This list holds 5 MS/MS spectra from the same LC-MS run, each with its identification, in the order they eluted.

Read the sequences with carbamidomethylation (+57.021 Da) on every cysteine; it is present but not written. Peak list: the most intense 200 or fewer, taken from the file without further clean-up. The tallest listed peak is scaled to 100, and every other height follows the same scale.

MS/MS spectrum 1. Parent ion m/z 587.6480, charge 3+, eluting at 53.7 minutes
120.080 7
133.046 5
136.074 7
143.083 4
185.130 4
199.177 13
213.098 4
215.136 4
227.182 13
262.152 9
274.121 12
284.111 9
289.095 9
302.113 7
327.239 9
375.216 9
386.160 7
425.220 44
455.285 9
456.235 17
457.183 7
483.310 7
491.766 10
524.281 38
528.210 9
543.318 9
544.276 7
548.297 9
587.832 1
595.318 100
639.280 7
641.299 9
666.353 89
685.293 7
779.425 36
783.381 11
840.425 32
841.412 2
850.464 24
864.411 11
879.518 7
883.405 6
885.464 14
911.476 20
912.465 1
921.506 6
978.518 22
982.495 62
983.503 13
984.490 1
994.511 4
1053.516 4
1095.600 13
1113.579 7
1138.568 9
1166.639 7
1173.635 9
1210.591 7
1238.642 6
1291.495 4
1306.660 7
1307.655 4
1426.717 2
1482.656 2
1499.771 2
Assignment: ILVEPACGAALAAVYSR [99%]
Assigned peaks: 136.074 Y immonium, 143.083 AA internal, 185.130 AL internal, 199.177 a2, 227.182 b2, 262.152 y2, 289.095 ACG internal, 425.220 y3, 455.285 b4, 457.183 PACGA internal, 524.281 y4, 595.318 y5, 666.353 y6, 779.425 y7, 783.381 b7, 840.425 b8, 850.464 y8, 911.476 b9, 912.465 b9+i, 921.506 y9, 978.518 y10, 982.495 b10, 983.503 b10+i, 984.490 b10+2i, 1095.600 b11, 1138.568 y11, 1166.639 b12, 1306.660 y13, 1307.655 y13+i, 1499.771 b15

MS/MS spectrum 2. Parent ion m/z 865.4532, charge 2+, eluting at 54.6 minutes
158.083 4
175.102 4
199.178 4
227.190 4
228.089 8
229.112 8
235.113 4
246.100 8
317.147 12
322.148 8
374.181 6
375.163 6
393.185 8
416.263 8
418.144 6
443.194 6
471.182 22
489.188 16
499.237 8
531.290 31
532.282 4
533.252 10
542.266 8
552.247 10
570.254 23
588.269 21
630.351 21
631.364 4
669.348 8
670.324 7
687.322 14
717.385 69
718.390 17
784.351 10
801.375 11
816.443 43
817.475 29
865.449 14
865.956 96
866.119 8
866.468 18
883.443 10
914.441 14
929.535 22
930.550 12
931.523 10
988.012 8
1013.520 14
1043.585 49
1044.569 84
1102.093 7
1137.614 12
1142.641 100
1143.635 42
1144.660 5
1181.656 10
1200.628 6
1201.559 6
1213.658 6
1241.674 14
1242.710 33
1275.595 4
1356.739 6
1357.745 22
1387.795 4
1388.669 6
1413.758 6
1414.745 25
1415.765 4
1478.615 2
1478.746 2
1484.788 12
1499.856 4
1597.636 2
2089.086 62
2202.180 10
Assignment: SSAAGDVVNLVSVDIQR [99%]
Assigned peaks: 228.089 b3-18, 229.112 DI internal, 246.100 b3, 317.147 b4, 374.181 b5, 416.263 y3, 471.182 b6-18, 489.188 b6, 531.290 y4, 570.254 b7-18, 588.269 b7, 630.351 y5, 631.364 y5+i, 687.322 b8, 717.385 y6, 718.390 y6+i, 784.351 b9-17, 801.375 b9, 816.443 y7, 865.449 prec^2, 914.441 b10, 929.535 y8, 930.550 y8+i, 1013.520 b11, 1043.585 y9, 1142.641 y10, 1143.635 y10+i, 1181.656 b13-18, 1241.674 y11, 1356.739 y12, 1413.758 y13, 1484.788 y14

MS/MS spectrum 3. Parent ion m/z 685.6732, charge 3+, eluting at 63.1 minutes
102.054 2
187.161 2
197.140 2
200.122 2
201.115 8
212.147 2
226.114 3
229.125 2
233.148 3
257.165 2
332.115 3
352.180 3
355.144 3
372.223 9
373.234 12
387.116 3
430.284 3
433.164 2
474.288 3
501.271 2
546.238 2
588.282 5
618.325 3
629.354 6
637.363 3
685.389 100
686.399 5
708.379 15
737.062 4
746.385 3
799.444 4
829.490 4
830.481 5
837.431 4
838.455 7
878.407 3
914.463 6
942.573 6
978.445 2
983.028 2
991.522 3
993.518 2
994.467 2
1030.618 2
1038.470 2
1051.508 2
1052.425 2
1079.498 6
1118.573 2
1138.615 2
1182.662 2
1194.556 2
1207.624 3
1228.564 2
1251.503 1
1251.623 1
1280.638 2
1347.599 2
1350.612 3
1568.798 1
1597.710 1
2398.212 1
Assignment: AIQQM[+15.9949]LFQNQEFSWLR [90%]
Assigned peaks: 102.054 E immonium, 229.125 y3-17^2, 474.288 y3, 588.282 b5, 637.363 b6-64, 708.379 y5, 837.431 y6, 1079.498 y8, 1207.624 y9, 1347.599 b11, 1597.710 y12-17

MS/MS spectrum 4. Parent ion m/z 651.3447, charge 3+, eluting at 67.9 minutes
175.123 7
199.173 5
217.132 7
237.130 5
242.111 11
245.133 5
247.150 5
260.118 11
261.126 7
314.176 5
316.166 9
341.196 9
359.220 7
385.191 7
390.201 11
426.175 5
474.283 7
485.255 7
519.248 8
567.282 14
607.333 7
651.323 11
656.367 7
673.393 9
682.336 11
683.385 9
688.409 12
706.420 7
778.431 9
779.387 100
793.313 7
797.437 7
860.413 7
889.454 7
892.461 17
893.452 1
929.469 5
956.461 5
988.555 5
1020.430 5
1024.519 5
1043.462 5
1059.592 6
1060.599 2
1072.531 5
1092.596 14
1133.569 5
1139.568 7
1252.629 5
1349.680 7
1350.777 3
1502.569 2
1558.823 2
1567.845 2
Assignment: SATVPFASVSLIPYCLAR [90%]
Assigned peaks: 175.123 y1, 217.132 PF-28 internal, 242.111 b3-18, 245.133 PF internal, 260.118 b3, 261.126 PY internal, 316.166 PFA internal, 341.196 b4-18, 390.201 y6^2, 656.367 b7-18, 682.336 y5, 779.387 y6, 797.437 y14^2, 892.461 y7, 893.452 y7+i, 929.469 b10-18, 988.555 y8-17, 1092.596 y9, 1349.680 y12

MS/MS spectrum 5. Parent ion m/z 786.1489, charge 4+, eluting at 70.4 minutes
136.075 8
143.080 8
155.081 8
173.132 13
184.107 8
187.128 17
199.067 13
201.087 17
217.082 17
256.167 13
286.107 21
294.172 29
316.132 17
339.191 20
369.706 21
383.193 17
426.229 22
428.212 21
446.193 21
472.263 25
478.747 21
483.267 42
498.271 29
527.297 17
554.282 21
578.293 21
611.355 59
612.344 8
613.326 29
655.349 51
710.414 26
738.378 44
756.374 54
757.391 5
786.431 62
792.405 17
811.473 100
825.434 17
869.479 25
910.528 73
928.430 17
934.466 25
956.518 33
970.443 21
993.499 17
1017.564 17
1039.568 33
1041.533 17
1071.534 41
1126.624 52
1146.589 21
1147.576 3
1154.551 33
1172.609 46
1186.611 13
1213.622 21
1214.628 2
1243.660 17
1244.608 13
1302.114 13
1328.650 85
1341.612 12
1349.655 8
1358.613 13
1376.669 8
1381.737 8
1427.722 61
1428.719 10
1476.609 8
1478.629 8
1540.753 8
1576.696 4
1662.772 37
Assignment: RTGPAATTLSDTAAAESLVDSSEVTVIGFFK [99%]
Assigned peaks: 143.080 AA internal, 155.081 GP internal, 199.067 DT-18 internal, 201.087 AE internal, 217.082 DT internal, 294.172 y2, 369.706 b8-18^2, 426.229 b9-18^2, 478.747 b10^2, 483.267 b5, 498.271 y4, 554.282 b6, 578.293 b12-17^2, 611.355 y5, 613.326 b13-18^2, 655.349 b7, 710.414 y6, 738.378 b8-18, 756.374 b8, 792.405 b17-18^2, 811.473 y7, 869.479 b9, 910.528 y8, 956.518 b10, 1039.568 y9, 1071.534 b11, 1126.624 y10, 1154.551 b12-18, 1172.609 b12, 1213.622 y11, 1214.628 y11+i, 1243.660 b13, 1328.650 y12, 1427.722 y13, 1428.719 y13+i, 1540.753 y14

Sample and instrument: Digestion: trypsin.